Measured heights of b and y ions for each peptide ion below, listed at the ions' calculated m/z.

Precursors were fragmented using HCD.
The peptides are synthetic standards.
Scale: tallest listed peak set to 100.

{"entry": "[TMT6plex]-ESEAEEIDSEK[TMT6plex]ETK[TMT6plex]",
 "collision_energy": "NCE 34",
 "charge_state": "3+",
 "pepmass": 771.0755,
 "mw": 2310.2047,
 "peaks": [[359.21, 19.0, "b1"], [376.28, 10.0, "y1"], [446.24, 6.0, "b2"], [477.32, 15.0, "y2"], [482.32, 21.0, "y4 2+"], [546.84, 4.0, "y5 2+"], [575.29, 12.0, "b3"], [590.35, 100.0, "y6 2+"], [606.37, 8.0, "y3"], [646.32, 7.0, "b4"], [647.87, 7.0, "y7 2+"], [704.41, 13.0, "y8 2+"], [768.93, 8.0, "y9 2+"], [775.37, 12.0, "b5"], [833.45, 4.0, "y10 2+"], [853.43, 4.0, "b11 2+"], [868.97, 6.0, "y11 2+"], [904.41, 11.0, "b6"], [917.95, 7.0, "b12 2+"], [933.49, 2.0, "y12 2+"], [963.62, 1.0, "y4"], [968.48, 3.0, "b13 2+"], [977.01, 10.0, "y13 2+"], [1017.49, 3.0, "b7"], [1132.52, 16.0, "b8"], [1179.70, 1.0, "y6"], [1294.73, 1.0, "y7"], [1348.60, 1.0, "b10"]]}

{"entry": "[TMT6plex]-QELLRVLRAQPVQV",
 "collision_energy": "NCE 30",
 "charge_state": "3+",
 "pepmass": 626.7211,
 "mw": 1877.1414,
 "peaks": [[118.09, 12.2, "y1"], [246.14, 40.8, "y2"], [358.23, 12.2, "b1"], [435.27, 65.3, "b5 2+"], [442.27, 26.5, "y4"], [487.27, 53.0, "b2"], [600.36, 16.3, "b3"], [619.40, 22.4, "b8 2+"], [654.92, 30.6, "b9 2+"], [696.45, 100.0, "y12 2+"], [718.95, 18.4, "b10 2+"], [760.97, 12.2, "y13 2+"], [817.01, 24.5, "b12 2+"], [881.04, 12.2, "b13 2+"], [1009.62, 18.4, "y9"]]}

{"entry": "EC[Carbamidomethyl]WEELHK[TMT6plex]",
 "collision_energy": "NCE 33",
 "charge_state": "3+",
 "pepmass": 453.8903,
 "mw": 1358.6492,
 "peaks": [[257.17, 90.0, "y2 2+"], [290.08, 5.0, "b2"], [313.71, 23.0, "y3 2+"], [376.28, 100.0, "y1"], [378.23, 17.0, "y4 2+"], [442.76, 37.0, "y5 2+"], [513.33, 62.0, "y2"], [535.80, 34.0, "y6 2+"], [626.42, 10.0, "y3"], [755.46, 14.0, "y4"]]}